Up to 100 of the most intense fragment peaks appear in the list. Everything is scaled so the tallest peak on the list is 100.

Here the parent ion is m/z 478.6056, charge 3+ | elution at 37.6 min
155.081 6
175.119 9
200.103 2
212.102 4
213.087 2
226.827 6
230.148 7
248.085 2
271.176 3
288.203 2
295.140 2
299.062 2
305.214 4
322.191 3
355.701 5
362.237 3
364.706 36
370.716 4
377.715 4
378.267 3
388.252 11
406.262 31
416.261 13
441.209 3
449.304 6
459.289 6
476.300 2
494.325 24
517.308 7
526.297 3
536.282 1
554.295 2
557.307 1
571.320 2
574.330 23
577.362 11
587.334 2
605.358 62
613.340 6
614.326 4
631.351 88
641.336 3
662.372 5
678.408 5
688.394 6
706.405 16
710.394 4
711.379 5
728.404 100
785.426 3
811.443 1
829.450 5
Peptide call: [TMTpro]-TAQTPGGTGALR, 0.99
Mods: a TMTpro tag on the N-terminus
Monoisotopic mass: 1432.7959 Da
Intensity explained: 84%
Bond coverage: 9 of 11
Labelled peaks: 155.081 (internal PG) | 175.119 (y1) | 200.103 (internal AQ) | 212.102 (internal PGG) | 271.176 (y2-NH3) | 288.203 (y2) | 305.214 (tag ion) | 355.701 (y8-H2O++) | 364.706 (y8++) | 378.267 (a1) | 406.262 (b1) | 416.261 (y4) | 441.209 (internal PGGTGA) | 449.304 (a2) | 459.289 (b2-H2O) | 517.308 (y5) | 557.307 (y6-NH3) | 574.330 (y6) | 577.362 (a3) | 605.358 (b3) | 613.340 (y7-H2O) | 614.326 (y7-NH3) | 631.351 (y7) | 678.408 (a4) | 688.394 (b4-H2O) | 706.405 (b4) | 710.394 (y8-H2O) | 711.379 (y8-NH3) | 728.404 (y8) | 811.443 (y9-H2O) | 829.450 (y9)

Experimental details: Peptides were produced with trypsin as the protease. The instrument in this experiment was Orbitrap Fusion Lumos.